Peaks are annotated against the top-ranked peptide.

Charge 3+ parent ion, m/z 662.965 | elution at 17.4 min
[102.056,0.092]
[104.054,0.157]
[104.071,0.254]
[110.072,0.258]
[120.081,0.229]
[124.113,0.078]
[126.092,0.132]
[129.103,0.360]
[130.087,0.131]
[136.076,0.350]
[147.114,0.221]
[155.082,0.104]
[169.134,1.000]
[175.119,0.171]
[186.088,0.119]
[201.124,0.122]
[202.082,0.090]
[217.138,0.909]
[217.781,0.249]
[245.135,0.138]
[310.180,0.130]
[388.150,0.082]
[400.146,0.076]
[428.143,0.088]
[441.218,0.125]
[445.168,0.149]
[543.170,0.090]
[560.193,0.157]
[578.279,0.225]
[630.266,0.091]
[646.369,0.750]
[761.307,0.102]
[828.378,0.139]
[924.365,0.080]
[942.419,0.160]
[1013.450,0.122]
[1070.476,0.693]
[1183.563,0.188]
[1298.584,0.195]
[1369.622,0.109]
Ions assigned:
147.11 y1
310.18 y2
441.22 y3
578.28 y4
828.38 y6
942.42 y7
1013.45 y8
1070.48 y9
1183.56 y10
1298.58 y11
1369.62 y12
245.14 b2
129.10 y1-H2O
130.09 y1-NH3
217.14 a2
186.09 int NA
202.08 int SN
388.15 int SNAD
104.05 imm. M
110.07 imm. H
136.08 imm. Y
Rank 1: IMDGSNADIGANSYHMYK
Certainty: 0.99
Formula: C84H127N23O29S2
Calculated mass: 1985.8611 Da
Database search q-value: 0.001
Measured neutral mass: 1985.873 Da
Residues the ladder does not order: I1-M2, D3-N6, S13-Y14

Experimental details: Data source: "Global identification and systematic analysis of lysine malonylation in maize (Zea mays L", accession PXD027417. The sample under study is from Zea mays. Experimental condition: strain: Qingnong-11; material: young leaves; time: four-leaf stage; setting: greenhouse, 25 °C; extract: anti-malonyllysine antibody enrichment of tryptic peptides. The proteins underwent trypsin digestion. Instrument: Q Exactive Plus; fragmentation: HCD.